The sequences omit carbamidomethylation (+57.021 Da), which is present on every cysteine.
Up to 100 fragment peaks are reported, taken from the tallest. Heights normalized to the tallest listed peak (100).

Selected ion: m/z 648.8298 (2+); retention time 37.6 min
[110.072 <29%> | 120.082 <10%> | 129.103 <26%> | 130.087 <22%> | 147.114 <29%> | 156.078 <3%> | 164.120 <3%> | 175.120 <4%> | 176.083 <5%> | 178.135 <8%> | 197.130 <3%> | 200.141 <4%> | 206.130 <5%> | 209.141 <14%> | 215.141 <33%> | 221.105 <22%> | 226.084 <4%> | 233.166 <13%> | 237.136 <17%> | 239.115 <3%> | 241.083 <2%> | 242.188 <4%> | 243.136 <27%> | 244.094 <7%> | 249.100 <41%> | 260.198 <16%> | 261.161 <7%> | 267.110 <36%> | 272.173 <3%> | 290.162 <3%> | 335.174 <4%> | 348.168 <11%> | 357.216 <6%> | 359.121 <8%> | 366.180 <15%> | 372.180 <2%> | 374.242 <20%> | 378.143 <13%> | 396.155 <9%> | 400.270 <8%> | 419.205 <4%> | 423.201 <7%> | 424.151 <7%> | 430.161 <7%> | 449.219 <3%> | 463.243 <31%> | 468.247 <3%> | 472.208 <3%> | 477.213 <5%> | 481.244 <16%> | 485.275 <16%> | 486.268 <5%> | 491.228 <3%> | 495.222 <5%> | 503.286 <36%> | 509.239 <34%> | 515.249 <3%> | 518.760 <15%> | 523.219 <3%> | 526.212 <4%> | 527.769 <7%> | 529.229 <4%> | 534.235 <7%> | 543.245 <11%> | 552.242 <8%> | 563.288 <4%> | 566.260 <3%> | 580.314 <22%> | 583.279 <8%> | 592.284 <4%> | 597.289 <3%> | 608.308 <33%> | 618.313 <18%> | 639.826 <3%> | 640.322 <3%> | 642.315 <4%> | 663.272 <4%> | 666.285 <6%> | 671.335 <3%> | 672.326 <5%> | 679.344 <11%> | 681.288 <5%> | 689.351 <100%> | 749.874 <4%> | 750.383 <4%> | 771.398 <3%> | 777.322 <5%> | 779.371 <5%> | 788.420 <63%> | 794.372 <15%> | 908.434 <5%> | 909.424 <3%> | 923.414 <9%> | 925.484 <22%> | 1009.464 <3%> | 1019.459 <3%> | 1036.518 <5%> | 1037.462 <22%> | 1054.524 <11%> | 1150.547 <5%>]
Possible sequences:
- LEEHVADENLK, 99%
Chemical formula: C55H89N15O21
Calculated mass: 1295.6357 Da
Protein: Oxidoreductase-like domain-containing protein 1 (OXLD1, Q5BKU9)
Taxon: Homo sapiens
Measured neutral mass: 1295.645 Da
Order not fixed by the main ion series: none
Fragment assignments: 110.072: H immonium, 129.103: y1-H2O, 130.087: y1-NH3, 147.114: y1, 209.141: internal HV-CO, 215.141: a2, 226.084: internal EN-H2O, 237.136: internal HV, 239.115: internal EH-CO, 242.188: y2-H2O, 243.136: b2, 244.094: internal EN, 249.100: internal EH-H2O, 260.198: y2, 267.110: internal EH, 348.168: internal EHV-H2O, 357.216: y3-NH3, 359.121: internal DEN, 366.180: internal EHV, 372.180: b3, 374.242: y3, 378.143: internal EEH-H2O, 396.155: internal EEH, 423.201: internal HVAD, 430.161: internal ADEN, 463.243: y8(2+), 472.208: internal DENL, 481.244: a4, 485.275: y4-H2O, 491.228: b4-H2O, 495.222: internal EEHV, 503.286: y4, 509.239: b4, 518.760: y9-H2O(2+), 527.769: y9(2+), 580.314: a5, 583.279: y10-H2O(2+), 592.284: y10(2+), 608.308: b5, 618.313: y5, 639.826: parent-H2O(2+), 640.322: parent-NH3(2+), 671.335: y6-H2O, 672.326: y6-NH3, 679.344: b6, 689.351: y6, 771.398: y7-NH3, 788.420: y7, 794.372: b7, 923.414: b8, 925.484: y8, 1009.464: a9, 1019.459: b9-H2O, 1036.518: y9-H2O, 1037.462: b9, 1054.524: y9, 1150.547: b10

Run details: Sample origin: Homo sapiens. The fragmentation method was HCD.